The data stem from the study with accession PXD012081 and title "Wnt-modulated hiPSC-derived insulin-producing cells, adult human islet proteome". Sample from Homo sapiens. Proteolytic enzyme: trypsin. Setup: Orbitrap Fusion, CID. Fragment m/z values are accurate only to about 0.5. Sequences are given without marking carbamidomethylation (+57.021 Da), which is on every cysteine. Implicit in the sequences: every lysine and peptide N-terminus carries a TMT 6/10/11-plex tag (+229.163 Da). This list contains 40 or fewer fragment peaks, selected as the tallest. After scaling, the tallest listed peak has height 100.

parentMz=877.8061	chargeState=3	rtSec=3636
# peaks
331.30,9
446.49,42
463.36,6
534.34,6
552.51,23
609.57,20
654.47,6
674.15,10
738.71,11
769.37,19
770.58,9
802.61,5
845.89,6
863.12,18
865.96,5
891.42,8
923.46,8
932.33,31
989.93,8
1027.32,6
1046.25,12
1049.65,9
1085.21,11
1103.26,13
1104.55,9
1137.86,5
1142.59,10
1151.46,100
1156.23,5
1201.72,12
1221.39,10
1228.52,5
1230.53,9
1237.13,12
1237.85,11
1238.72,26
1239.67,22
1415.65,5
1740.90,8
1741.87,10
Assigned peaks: 463.36 [y2 +SK] | 534.34 [y3 +A] | 891.42 [y4 +K] | 446.49 [y4(2+)] | 552.51 [y6(2+) +PD] | 609.57 [y7(2+) +N] | 674.15 [y8(2+) +E] | 738.71 [y9(2+) +E] | 802.61 [y10(2+) +E] | 932.33 [y12(2+) +EE] | 989.93 [y13(2+) +D] | 1046.25 [y14(2+) +L] | 1151.46 [y16(2+) +PL] | 331.30 [b1 +T] | 654.47 [b4 +PLL] | 769.37 [b5 +D] | 1027.32 [b7 +EE] | 1740.90 [b13] | 1049.65 [b14(2+) +K] | 1085.21 [b15(2+) +A] | 1142.59 [y16-17(2+) or y16-18(2+)] | 1741.87 [b13 isotope]
Sequences that fit:
* TPLLDEEEEENPDKASK (prob. 0.99)
Modified residues: only the fixed ones | Formula: C105[13C]12H190N23[15N]3O41 | Precursor error: +2.6 ppm | Matched intensity: 66% | Species: Homo sapiens | Observed mass: 2630.396 Da | Order not shown by the fragments: P2-L3, P12-D13, S16-K17